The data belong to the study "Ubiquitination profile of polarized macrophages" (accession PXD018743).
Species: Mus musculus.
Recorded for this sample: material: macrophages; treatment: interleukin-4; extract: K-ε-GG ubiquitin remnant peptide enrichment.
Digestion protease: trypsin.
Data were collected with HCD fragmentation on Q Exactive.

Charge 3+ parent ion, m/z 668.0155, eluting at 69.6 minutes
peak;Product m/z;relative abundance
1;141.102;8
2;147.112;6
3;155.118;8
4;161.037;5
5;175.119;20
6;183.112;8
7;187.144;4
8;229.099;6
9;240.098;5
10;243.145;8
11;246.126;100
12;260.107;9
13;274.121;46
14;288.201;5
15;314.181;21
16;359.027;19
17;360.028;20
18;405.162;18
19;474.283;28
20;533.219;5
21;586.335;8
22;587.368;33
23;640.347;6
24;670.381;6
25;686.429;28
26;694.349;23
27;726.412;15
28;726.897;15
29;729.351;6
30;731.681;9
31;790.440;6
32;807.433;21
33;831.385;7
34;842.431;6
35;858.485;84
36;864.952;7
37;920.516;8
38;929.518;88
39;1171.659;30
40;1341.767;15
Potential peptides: {"C(cam)LMQQGIK(gg)AGDVLWLR": "99%"}
Modified residues: carbamidomethylation on C1 and a diglycine remnant of ubiquitin on K8
Bonds covered: 12 of 15
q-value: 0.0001
From protein: Fermitin family homolog 3 (Fermt3, Q8K1B8)
Species: Mus musculus
Identified fragments: 175.119 (y1), 246.126 (a2), 260.107 (MQ internal), 274.121 (b2), 288.201 (y2), 314.181 (K(gg)A internal), 405.162 (b3), 474.283 (y3), 533.219 (b4), 586.335 (y9^2+), 587.368 (y4), 686.429 (y5), 726.412 (y12-H2O^2+), 726.897 (y12-NH3^2+), 790.440 (y13-H2O^2+), 831.385 (b7), 858.485 (y7), 864.952 (y14^2+), 929.518 (y8), 1171.659 (y9), 1341.767 (y11)